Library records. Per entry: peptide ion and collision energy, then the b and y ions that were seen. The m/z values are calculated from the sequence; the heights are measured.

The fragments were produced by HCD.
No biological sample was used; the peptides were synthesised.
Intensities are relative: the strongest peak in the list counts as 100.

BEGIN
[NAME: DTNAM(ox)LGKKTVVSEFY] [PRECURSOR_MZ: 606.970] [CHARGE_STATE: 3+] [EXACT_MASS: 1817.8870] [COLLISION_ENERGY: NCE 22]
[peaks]
(182.081;100)(y1+) (217.082;7)(b2+) (329.150;28)(y2+) (331.125;3)(b3+)
(402.162;6)(b4+) (488.250;2)(b9++) (545.224;1)(y4+) (549.197;6)(b5+)
(579.314;1)(y10++) (588.308;2)(b11++) (637.842;8)(b12++) (662.281;6)(b6+)
(681.358;3)(b13++) (709.373;1)(y12++) (744.892;4)(y13++) (745.880;73)(b14++)
(801.913;22)(y14++) (819.414;73)(b15++)
END

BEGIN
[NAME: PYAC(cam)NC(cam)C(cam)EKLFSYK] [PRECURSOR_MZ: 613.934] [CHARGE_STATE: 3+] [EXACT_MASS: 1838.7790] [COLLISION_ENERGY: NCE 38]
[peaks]
(147.113;100)(y1+) (199.108;9)(y3++) (261.123;56)(b2+) (310.176;61)(y2+)
(332.160;23)(b3+) (397.208;62)(y3+) (492.191;11)(b4+) (537.768;7)(y8++)
(544.277;42)(y4+) (606.234;5)(b5+) (617.783;6)(y9++) (657.361;23)(y5+)
(674.805;7)(y10++) (754.820;7)(y11++) (785.456;16)(y6+) (790.339;7)(y12++)
(914.498;13)(y7+) (1055.338;10)(b8+) (1074.529;11)(y8+) (1234.559;7)(y9+)
(1348.602;10)(y10+)
END

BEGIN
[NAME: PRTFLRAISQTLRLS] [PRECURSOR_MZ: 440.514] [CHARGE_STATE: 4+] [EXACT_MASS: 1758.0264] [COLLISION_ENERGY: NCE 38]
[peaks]
(106.050;26)(y1+) (219.134;9)(y2+) (254.161;22)(b2+) (281.505;10)(b7+++)
(375.235;62)(y3+) (386.235;85)(b6++) (421.753;65)(b7++) (478.295;48)(b8++)
(488.319;100)(y4+) (502.277;10)(b4+) (521.811;56)(b9++) (585.841;24)(b10++)
(589.367;69)(y5+)
END

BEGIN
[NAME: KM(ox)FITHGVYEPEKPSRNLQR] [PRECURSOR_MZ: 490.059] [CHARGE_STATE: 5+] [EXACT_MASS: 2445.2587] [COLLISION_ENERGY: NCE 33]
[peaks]
(175.119;21)(y1+) (212.107;1)(b3++) (276.138;2)(b2+) (290.835;4)(y7+++)
(303.178;2)(y2+) (319.173;1)(b5++) (333.533;1)(y8+++) (365.188;1)(b9+++)
(387.222;5)(y6++) (387.702;5)(b6++) (408.202;3)(b10+++) (408.898;32)(y10+++)
(416.213;12)(b7++) (423.206;2)(b3+) (435.749;100)(y7++) (465.747;11)(b8++)
(499.796;35)(y8++) (506.267;4)(y12+++) (530.305;3)(y4+) (536.290;3)(b4+)
(547.279;8)(b9++) (558.297;8)(y14+++) (564.318;22)(y9++) (603.983;9)(y15+++)
(611.800;10)(b10++) (612.844;47)(y10++) (637.338;4)(b5+) (637.666;4)(y16+++)
(660.326;1)(b11++) (675.361;2)(y17+++) (677.365;8)(y11++) (758.897;14)(y12++)
(831.418;1)(b7+) (836.942;5)(y14++) (930.487;1)(b8+)
END

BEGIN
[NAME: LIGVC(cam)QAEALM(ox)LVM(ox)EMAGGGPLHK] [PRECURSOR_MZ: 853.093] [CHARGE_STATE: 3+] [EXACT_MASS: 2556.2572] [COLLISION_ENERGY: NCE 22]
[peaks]
(147.113;5)(y1+) (227.175;61)(b2+) (284.197;25)(b3+) (383.265;21)(b4+)
(543.296;3)(b5+) (551.330;3)(y5+) (665.373;5)(y7+) (671.354;3)(b6+)
(742.392;5)(b7+) (808.404;6)(y15++) (843.922;13)(y16++) (871.434;3)(b8+)
(908.444;15)(y17++) (943.962;16)(y18++) (1007.992;22)(y19++) (1088.007;57)(y20++)
(1137.541;11)(y21++) (1166.052;100)(y22++)
END

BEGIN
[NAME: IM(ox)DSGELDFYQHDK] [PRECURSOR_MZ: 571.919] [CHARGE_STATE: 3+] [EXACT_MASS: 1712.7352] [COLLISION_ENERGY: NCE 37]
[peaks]
(147.113;20)(y1+) (261.127;18)(b2+) (262.140;32)(y2+) (345.664;5)(y5++)
(376.154;11)(b3+) (399.199;100)(y3+) (419.198;12)(y6++) (463.186;7)(b4+)
(476.712;5)(y7++) (520.207;8)(b5+) (527.257;29)(y4+) (533.254;4)(y8++)
(597.775;2)(y9++) (626.286;4)(y10++) (649.250;27)(b6+) (669.802;4)(y11++)
(690.321;65)(y5+) (727.315;3)(y12++) (762.334;2)(b7+) (837.389;50)(y6+)
(877.361;5)(b8+) (952.416;48)(y7+) (1065.500;21)(y8+) (1194.543;4)(y9+)
(1251.564;8)(y10+) (1338.596;4)(y11+)
END